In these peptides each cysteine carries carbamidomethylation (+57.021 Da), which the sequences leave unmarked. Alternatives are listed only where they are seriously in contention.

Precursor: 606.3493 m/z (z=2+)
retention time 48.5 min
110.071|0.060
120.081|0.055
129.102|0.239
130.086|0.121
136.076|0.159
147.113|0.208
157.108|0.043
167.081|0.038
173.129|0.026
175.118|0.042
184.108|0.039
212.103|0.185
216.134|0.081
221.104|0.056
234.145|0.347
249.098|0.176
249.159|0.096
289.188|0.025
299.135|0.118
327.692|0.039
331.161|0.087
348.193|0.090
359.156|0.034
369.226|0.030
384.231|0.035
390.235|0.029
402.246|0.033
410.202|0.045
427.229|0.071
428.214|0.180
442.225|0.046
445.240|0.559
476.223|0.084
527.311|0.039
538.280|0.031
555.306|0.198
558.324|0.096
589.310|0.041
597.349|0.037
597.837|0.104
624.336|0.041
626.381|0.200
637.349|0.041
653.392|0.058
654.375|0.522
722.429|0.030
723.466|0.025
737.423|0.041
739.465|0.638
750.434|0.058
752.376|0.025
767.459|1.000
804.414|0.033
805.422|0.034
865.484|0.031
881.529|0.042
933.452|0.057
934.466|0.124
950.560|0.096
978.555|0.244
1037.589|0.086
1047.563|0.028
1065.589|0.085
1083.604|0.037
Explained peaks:
y1 +K 147.113
y2 +S 234.145
y4 +PN 445.240
y5 +L 558.324
b4 442.225
b5 +L 555.306
b6 +V 654.375
b6^2 327.692
b7 +L 767.459
b7^2 384.231
b9 +PN 978.555
b10 +S 1065.589
y1-H2O 129.102
y1-NH3 130.086
y2-H2O 216.134
y3-NH3 331.161
y4-H2O 427.229
y4-NH3 428.214
y10-H2O 1037.589
b5-NH3 538.280
b6-NH3 637.349
b7-NH3 750.434
a5 527.311
a6 626.381
a7 739.465
a9 950.560
precursor-H2O^2 597.349
precursor-NH3^2 597.837
PN-CO internal 184.108
PN internal 212.103
PNS internal 299.135
Candidates, best first:
  RGPMLVLPNSK (confident)
Theoretical neutral mass: 1210.6856 Da
Error: -1.3 ppm
Bond coverage: 6 of 10
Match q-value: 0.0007
Precursor neutral mass: 1210.684 Da

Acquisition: Sample conditions: organism: Blastocrithidia nonstop; strain: p57; material: cells; extract: tryptic peptides (FASP). Digestion enzyme: trypsin. The fragmentation method was HCD, and the measurements were made on LTQ Orbitrap Elite.